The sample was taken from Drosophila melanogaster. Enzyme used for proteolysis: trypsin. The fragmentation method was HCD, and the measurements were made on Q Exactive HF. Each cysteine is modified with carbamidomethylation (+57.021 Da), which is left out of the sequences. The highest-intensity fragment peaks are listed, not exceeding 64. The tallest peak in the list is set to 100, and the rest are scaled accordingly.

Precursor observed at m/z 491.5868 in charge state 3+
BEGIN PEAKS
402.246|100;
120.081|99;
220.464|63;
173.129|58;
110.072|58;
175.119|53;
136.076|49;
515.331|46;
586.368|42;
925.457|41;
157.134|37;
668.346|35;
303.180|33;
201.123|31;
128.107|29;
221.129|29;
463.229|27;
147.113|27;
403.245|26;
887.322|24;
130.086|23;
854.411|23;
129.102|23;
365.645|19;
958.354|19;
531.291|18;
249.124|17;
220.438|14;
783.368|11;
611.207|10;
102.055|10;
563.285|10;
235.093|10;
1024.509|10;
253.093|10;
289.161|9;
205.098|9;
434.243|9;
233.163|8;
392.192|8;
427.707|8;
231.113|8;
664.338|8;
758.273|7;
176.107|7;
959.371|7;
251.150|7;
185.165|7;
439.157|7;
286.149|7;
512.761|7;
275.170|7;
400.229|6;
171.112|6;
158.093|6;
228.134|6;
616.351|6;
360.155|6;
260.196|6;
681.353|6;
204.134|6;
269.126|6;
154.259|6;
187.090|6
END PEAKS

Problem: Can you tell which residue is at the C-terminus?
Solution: R (arginine).

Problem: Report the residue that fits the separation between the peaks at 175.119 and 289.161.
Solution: Delta = 114.042; match: asparagine (N) (residue mass 114.043).

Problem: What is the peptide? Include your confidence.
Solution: VTFTVAADHLENR
Certainty: 0.98

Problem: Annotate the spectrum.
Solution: 175.119 y1 +R | 289.161 y2 +N | 531.291 y4 +LE | 668.346 y5 +H | 783.368 y6 +D | 392.192 y6²⁺ | 854.411 y7 +A | 427.707 y7²⁺ | 925.457 y8 +A | 463.229 y8²⁺ | 1024.509 y9 +V | 512.761 y9²⁺ | 563.285 y10²⁺ +T | 201.123 b2 +VT | 158.093 y1-NH3 | 173.129 a2 | 102.055 E immonium | 110.072 H immonium | 120.081 F immonium